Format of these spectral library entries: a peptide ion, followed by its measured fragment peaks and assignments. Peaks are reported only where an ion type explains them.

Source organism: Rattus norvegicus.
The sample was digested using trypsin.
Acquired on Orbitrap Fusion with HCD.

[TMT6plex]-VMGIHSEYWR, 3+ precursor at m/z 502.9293
136.076, 14% = immonium Y
158.092, 8% = y1-NH3
159.092, 19% = immonium W
175.119, 24% = y1
189.087, 3% = internal-SE-CO
217.082, 5% = internal-SE
225.098, 6% = internal-HS
230.170, 40% = cleaved tag
301.244, 17% = a1
322.155, 7% = internal-YW-CO
329.239, 29% = b1
344.172, 14% = y2-NH3
350.150, 4% = internal-YW
354.141, 2% = internal-HSE
361.199, 5% = y2
375.221, 2% = b5-H2O++
380.145, 5% = internal-SEY
384.226, 5% = b5++
418.736, 3% = b6-H2O++
427.742, 4% = b6++
430.196, 9% = y6-H2O++
432.286, 12% = a2
439.201, 6% = y6++
460.279, 34% = b2
483.257, 4% = b7-H2O++
489.306, 7% = a3
492.262, 3% = b7++
496.926, 3% = prec-H2O+++
507.235, 5% = y3-NH3
517.204, 2% = internal-HSEY
517.301, 100% = b3
524.261, 15% = y3
602.390, 33% = a4
630.385, 32% = b4
653.304, 12% = y4
722.325, 4% = y5-H2O
740.335, 52% = y5
859.383, 3% = y6-H2O
877.394, 8% = y6
1047.499, 2% = y8
Conf.: 0.99

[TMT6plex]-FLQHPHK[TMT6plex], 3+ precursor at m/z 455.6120
120.081, 2% = immonium F
207.124, 11% = internal-HP-CO
230.170, 58% = cleaved tag
235.119, 28% = internal-HP
257.171, 100% = y2++
305.697, 17% = y3++
349.244, 16% = a1
359.250, 2% = y1-NH3
376.276, 90% = y1
377.239, 54% = b1
378.224, 2% = b4++
379.209, 1% = internal-LQH
462.328, 15% = a2
490.323, 64% = b2
495.280, 1% = b6++
495.324, 3% = y2-H2O
513.335, 54% = y2
590.387, 25% = a3
592.377, 1% = y3-H2O
610.388, 29% = y3
618.381, 77% = b3
727.445, 13% = a4
755.440, 9% = b4
Conf.: 0.98

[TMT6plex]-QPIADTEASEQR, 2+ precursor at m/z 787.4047
158.092, 5% = y1-NH3
175.119, 23% = y1
230.170, 100% = cleaved tag
270.108, 4% = internal-ADT-H2O
282.181, 5% = internal-PIA
286.151, 11% = y2-NH3
288.119, 4% = internal-ADT
303.177, 18% = y2
330.234, 47% = a1
358.229, 39% = b1
397.208, 7% = internal-PIAD
540.370, 3% = a3
568.367, 6% = b3
590.290, 7% = y5
627.297, 3% = internal-PIADTE
639.403, 6% = b4
754.429, 6% = b5
820.379, 18% = y7
855.480, 3% = b6
984.519, 5% = b7
1006.444, 6% = y9
Conf.: 0.99

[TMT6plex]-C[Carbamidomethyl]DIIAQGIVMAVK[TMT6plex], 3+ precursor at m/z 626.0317
186.087, 7% = internal-QG
200.103, 13% = internal-AQ
203.121, 9% = internal-VM-CO
230.170, 48% = cleaved tag
231.116, 5% = internal-VM
257.124, 12% = internal-AQG
299.171, 4% = internal-QGI
302.153, 4% = internal-VMA
376.276, 76% = y1
390.201, 6% = b1
475.344, 66% = y2
505.228, 64% = b2
546.382, 68% = y3
590.317, 8% = a3
618.312, 100% = b3
677.422, 60% = y4
703.402, 7% = a4
731.396, 98% = b4
774.438, 4% = a5
776.490, 31% = y5
802.434, 53% = b5
902.497, 5% = a6
930.492, 26% = b6
946.596, 4% = y7
970.488, 3% = b7-NH3
987.513, 85% = b7
1072.602, 4% = a8
1100.597, 11% = b8
Conf.: 0.99